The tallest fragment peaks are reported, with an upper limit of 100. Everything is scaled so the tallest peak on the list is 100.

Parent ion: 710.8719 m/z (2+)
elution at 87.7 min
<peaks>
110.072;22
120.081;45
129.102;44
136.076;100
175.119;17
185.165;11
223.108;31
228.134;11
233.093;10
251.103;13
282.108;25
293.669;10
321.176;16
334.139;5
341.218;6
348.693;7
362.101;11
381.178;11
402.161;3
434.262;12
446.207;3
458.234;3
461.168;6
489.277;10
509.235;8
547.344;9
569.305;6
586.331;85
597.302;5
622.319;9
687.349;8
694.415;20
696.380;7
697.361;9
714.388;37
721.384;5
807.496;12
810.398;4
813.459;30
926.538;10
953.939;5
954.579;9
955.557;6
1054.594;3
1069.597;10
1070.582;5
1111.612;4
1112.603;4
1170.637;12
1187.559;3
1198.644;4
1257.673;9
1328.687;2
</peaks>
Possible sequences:
1. YSTDFIFLLSSK (high)
Elemental formula: C68H101N13O20
Bonds covered: 9 of 11
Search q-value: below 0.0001
Protein match: DNA repair and recombination protein RAD54B (Rad54b, Q6PFE3)
Measured neutral mass: 1419.729 Da
Order taken from the database: S10-K12
Marked peaks: 321.176: y3 +SSK, 434.262: y4 +L, 547.344: y5 +L, 694.415: y6 +F, 807.496: y7 +I, 954.579: y8 +F, 1069.597: y9 +D, 1170.637: y10 +T, 1257.673: y11 +S, 251.103: b2 +YS, 129.102: y1-H2O, 233.093: b2-H2O, 334.139: b3-H2O, 223.108: a2, 120.081: F immonium, 136.076: Y immonium

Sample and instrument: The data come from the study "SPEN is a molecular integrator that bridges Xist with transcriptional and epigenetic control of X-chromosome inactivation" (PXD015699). The sample originates from Mus musculus. Recorded for this sample: material: nuclear extract; extract: GFP-trap immunoprecipitate. The proteins were cleaved with trypsin. Acquisition: HCD on Q Exactive HF-X.